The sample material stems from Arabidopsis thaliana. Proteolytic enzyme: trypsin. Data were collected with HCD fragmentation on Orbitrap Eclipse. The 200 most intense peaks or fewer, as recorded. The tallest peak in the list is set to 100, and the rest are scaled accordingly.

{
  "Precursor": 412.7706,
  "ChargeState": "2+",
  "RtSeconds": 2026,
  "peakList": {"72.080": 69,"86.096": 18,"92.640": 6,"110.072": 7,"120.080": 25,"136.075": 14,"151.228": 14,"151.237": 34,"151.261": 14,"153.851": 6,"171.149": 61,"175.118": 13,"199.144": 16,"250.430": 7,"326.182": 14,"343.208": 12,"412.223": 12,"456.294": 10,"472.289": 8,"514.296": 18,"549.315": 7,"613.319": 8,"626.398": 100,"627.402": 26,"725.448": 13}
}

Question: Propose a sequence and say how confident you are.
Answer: VVGIIPAR
ID confidence: 98%

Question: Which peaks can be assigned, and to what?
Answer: imm V at 72.08, imm L/I at 86.10, a2 at 171.15, y1 at 175.12, b2 at 199.14, y3-NH3 at 326.18, y3 at 343.21, y4 at 456.29, y6 at 626.40, y6 M+1 at 627.40

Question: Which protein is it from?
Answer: 3-deoxy-manno-octulosonate cytidylyltransferase, mitochondrial (KDSB, Q9C920), residues 45 to 52; the same sequence is also encoded elsewhere (other genes: 3).

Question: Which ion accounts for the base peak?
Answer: The ion observed at m/z 626.398 is y6. It represents the last 6 residues (GIIPAR), charge 1+.

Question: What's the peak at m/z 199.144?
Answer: The ion b2 gives the peak at m/z 199.144; it corresponds to the first 2 residues (VV), charge 1+.

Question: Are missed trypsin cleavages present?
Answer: No missed sites.